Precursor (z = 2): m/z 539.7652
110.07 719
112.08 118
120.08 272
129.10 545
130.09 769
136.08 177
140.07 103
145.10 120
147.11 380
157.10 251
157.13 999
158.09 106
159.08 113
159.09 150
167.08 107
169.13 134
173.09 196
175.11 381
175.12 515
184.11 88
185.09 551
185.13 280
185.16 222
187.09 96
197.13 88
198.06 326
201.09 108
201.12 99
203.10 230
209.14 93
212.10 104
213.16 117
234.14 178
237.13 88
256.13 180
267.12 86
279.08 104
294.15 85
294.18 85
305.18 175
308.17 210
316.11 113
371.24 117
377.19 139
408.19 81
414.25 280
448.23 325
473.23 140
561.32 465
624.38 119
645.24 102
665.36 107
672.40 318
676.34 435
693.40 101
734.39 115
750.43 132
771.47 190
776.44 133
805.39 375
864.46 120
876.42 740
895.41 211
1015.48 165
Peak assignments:
158.09: y(1)-NH3+
175.11: a(2)+
175.12: y(1)+
185.09: b(2)-H2O+
203.10: b(2)+
256.13: b(3)-H2O+
316.11: internal AED
377.19: y(3)+
448.23: y(4)+
561.32: y(5)+
676.34: y(6)+
805.39: y(7)+
876.42: y(8)+
First choice: TTAEDIAAMR
P(correct): 0.99
Other contenders: none close
Formula: C43H75N13O17S | Monoisotopic mass: 1077.5125 Da | Cleavages seen: 7 of 9 | Observed mass: 1077.516 Da | Stretches of unproven order: A8-M9

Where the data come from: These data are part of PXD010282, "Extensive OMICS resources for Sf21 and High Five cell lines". Organisms in this study: Spodoptera frugiperda and Trichoplusia ni. Sample conditions: strain: Sf21; material: cells; extract: tryptic peptides, high pH reversed-phase prefractionated; method: MaxQuant Andromeda peak list, HCD FTMS. Proteins were cut into peptides with trypsin. Multiply charged fragments may be listed at their singly charged m/z, since the data were charge-deconvoluted.